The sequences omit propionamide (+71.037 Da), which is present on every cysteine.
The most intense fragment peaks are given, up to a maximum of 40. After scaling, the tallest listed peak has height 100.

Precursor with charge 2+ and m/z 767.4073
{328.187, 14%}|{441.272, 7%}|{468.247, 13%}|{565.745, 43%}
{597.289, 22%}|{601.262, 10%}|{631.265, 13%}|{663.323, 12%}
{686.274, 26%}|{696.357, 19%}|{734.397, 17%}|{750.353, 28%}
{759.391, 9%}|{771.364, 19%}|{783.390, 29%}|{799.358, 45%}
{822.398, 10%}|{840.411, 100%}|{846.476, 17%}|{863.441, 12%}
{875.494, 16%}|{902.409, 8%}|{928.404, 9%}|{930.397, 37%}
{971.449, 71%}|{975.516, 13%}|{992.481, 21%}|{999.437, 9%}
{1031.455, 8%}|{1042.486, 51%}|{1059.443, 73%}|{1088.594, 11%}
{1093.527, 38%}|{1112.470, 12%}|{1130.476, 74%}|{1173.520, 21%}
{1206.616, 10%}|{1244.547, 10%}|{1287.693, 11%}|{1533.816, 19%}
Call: DVLLTELSNCTVR
Probability correct: 90%
Not ruled out: nothing close
Formula: C64H112N18O23S; Calculated monoisotopic mass: 1532.7868 Da; Precursor mass error: +8.6 ppm; Share of listed intensity explained: 14%; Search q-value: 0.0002; Source protein: Tubulin-specific chaperone C (TBCC, Q15814); Taxon: Homo sapiens; Precursor neutral mass: 1532.800 Da; Order not fixed by the main ion series: D1-L3, N9-R13
Peaks accounted for: 328.187 is b3, 441.272 is b4, 663.323 is y5, 750.353 is y6, 863.441 is y7, 992.481 is y8, 1093.527 is y9, 1206.616 is y10

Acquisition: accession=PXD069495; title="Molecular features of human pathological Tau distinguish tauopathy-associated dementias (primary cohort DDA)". The sample under study is from Homo sapiens. The protein sample was treated with trypsin for digestion. Spectrometer: timsTOF Pro.